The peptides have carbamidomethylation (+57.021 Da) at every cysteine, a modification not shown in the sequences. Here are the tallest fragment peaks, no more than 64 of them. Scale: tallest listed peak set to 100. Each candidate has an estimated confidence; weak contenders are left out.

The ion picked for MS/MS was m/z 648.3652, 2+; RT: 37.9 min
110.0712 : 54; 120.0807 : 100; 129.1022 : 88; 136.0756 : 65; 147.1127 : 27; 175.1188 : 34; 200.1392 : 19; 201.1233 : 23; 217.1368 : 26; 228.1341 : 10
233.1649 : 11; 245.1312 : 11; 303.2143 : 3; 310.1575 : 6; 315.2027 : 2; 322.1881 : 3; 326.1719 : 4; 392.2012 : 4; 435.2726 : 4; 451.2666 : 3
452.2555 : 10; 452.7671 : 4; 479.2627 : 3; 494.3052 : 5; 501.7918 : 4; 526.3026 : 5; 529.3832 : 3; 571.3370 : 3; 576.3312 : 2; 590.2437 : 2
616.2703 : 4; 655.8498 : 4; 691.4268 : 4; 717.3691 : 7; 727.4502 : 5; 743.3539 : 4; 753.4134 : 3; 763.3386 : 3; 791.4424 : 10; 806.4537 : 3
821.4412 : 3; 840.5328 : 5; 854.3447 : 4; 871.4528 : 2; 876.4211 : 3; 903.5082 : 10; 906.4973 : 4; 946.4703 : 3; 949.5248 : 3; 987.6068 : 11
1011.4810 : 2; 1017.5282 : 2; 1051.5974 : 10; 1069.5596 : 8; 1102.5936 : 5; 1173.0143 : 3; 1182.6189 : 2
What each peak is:
120.08: Imm-F
175.12: y1
217.14: a2
245.13: b2
791.44: y6
1051.60: y8
526.30: y8++
840.53: y7-CH4SO
727.45: y6-CH4SO
494.31: y8-CH4SO++
392.20: b3
452.77: y7++
529.38: y4
303.21: y2
Rank 1: MIFLM[+15.9949]DLLKR (99%)
Chemical formula: C59H102N14O14S2; Theoretical neutral mass: 1294.7141 Da; Intensity explained: 34%; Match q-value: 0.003; Protein match: DNA excision repair protein ERCC-6-like (ERCC6L, Q2NKX8); Position in protein: 462-471; Taxon: Homo sapiens; Order not shown by the fragments: M1-I2, M5-D6

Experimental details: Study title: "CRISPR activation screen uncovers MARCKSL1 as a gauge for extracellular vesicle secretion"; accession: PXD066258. Sample species: Homo sapiens. The proteins were cleaved with trypsin. The data were collected using HCD fragmentation.